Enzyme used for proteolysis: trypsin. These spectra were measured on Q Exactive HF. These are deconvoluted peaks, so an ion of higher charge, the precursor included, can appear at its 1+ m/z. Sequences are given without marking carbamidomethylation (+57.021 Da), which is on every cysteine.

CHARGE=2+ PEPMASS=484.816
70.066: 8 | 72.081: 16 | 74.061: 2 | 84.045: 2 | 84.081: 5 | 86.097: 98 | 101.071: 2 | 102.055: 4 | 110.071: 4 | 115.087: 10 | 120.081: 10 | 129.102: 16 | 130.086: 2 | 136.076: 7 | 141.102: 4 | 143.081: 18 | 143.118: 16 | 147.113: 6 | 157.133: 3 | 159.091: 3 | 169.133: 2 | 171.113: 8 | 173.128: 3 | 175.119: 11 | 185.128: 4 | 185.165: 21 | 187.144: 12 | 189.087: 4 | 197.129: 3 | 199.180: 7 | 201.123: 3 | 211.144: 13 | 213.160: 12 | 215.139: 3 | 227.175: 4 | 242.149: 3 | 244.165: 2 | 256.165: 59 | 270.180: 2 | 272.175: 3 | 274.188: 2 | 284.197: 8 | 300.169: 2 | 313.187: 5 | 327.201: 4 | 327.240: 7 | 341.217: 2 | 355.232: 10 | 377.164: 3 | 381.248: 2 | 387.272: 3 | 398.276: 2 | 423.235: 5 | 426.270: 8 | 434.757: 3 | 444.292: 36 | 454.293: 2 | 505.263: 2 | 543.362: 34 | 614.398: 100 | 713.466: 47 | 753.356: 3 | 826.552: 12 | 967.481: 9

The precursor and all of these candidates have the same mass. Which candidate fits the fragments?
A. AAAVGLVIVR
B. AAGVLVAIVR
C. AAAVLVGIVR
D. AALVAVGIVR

D: AALVAVGIVR.

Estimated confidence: very high, 99%
Ion assignments: 72.081: imm V | 86.097: imm L/I | 115.087: a2 | 143.081: b2 | 143.118: int VA-CO | 157.133: int AL-CO | 171.113: int VA | 175.119: y1 | 185.128: int AL | 185.165: int LV-CO | 213.160: int LV | 256.165: b3 | 270.180: int VAV | 274.188: y2 | 284.197: int ALV | 327.201: int VAVG | 327.240: a4 | 341.217: int AVGI | 355.232: b4 | 387.272: y3 | 398.276: a5 | 426.270: b5 | 444.292: y4 | 543.362: y5 | 614.398: y6 | 713.466: y7 | 826.552: y8